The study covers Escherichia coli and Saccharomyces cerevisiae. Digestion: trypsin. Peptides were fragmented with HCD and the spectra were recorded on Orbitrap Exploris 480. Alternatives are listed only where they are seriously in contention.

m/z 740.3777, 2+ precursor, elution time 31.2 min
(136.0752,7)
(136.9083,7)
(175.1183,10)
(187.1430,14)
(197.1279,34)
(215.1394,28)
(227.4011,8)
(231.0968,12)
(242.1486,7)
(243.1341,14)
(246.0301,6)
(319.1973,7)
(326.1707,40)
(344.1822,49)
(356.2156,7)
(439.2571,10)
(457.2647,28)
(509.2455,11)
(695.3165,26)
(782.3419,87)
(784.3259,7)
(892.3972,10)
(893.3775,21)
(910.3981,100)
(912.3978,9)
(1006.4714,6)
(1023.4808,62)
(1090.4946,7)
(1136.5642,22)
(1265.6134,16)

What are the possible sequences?
LTELLQSGEGNYR
Match confidence: confident

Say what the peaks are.
136.0752,immonium Y
175.1183,y1
187.1430,a2
197.1279,b2-H2O
215.1394,b2
231.0968,int TE
242.1486,int LQ
243.1341,int EL
326.1707,b3-H2O
344.1822,b3
356.2156,int ELL
439.2571,b4-H2O
457.2647,b4
509.2455,y4
695.3165,y6
782.3419,y7
892.3972,y8-H2O
893.3775,y8-NH3
910.3981,y8
1006.4714,y9-NH3
1023.4808,y9
1136.5642,y10
1265.6134,y11

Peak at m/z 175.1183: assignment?
m/z 175.1183 is y1: the last residue (R), charge 1+.